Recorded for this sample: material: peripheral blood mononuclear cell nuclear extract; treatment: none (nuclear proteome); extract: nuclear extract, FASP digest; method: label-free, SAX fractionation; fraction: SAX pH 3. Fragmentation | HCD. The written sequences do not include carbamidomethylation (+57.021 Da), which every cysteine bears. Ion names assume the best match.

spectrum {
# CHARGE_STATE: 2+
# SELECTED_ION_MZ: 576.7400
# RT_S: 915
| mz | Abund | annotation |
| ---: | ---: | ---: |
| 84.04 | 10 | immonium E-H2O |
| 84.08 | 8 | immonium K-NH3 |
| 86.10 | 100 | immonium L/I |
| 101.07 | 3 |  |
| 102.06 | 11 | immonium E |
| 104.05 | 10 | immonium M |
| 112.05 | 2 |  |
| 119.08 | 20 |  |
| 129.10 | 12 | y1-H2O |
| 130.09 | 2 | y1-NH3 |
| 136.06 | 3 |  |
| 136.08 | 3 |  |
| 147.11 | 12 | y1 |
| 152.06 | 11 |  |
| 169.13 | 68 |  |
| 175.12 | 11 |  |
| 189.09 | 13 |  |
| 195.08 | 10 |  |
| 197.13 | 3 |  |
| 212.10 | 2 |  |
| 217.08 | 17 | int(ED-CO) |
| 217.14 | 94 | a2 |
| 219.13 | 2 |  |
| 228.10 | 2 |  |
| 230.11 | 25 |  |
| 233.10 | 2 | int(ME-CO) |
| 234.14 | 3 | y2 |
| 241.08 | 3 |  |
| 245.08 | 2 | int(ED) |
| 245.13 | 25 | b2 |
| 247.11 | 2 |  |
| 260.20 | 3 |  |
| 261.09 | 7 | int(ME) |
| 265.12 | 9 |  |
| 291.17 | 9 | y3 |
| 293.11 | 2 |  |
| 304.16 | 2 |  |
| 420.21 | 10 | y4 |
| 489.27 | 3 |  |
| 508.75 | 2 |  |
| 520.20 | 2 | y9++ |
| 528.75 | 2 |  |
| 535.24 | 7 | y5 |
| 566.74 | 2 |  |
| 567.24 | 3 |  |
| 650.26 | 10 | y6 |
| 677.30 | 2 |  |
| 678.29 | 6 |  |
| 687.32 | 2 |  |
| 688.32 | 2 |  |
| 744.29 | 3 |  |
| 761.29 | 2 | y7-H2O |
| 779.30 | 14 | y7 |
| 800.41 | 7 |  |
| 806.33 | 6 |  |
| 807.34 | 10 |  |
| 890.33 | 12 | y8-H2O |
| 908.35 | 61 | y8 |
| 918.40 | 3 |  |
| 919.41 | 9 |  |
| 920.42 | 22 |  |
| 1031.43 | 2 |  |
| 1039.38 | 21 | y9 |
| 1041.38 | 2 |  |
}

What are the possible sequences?
IMEEDDEGSK (confidence 0.99)